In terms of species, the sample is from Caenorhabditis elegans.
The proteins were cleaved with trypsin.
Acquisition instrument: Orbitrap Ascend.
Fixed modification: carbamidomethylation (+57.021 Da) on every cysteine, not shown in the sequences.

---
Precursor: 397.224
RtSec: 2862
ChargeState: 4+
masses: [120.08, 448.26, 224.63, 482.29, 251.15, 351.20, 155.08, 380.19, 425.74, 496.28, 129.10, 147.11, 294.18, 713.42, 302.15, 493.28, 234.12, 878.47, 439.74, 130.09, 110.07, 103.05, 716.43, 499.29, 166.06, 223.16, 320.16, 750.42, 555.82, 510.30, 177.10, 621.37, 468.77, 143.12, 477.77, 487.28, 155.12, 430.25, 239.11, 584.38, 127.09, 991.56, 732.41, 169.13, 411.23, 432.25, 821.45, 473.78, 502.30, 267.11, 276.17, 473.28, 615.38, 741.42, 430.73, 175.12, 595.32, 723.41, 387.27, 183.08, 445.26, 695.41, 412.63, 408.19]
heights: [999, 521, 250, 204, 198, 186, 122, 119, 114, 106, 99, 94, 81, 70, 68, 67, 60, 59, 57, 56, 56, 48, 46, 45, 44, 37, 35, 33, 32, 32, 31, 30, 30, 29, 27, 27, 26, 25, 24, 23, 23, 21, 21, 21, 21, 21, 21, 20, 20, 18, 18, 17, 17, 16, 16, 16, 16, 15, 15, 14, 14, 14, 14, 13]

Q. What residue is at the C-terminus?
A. Lysine, K.

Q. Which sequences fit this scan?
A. LHELKEAGLFPGFK (prob. 99%)

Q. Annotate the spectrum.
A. imm. F 120.08, y4 448.26, y4^2+ 224.63, b2 251.15, y3 351.20, internal-PG 155.08, b3 380.19, b9^2+ 496.28, y1-18 129.10, y1 147.11, y2 294.18, internal-FPG 302.15, b4 493.28, b8 878.47, b8^2+ 439.74, y1-17 130.09, imm. H 110.07, a2 223.16, b6 750.42, b5 621.37, b9-18^2+ 487.28, y4-18 430.25, internal-HE-28 239.11, internal-PG-28 127.09, b9 991.56, b6-18 732.41, b7^2+ 411.23, b7 821.45, internal-HE 267.11, y2-18 276.17, b8-18^2+ 430.73, y5 595.32

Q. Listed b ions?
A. b2, b3, b4, b5, b6, b7, b8 and b9.

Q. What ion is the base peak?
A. The m/z 120.08 peak is imm. F, meaning the immonium ion of phenylalanine.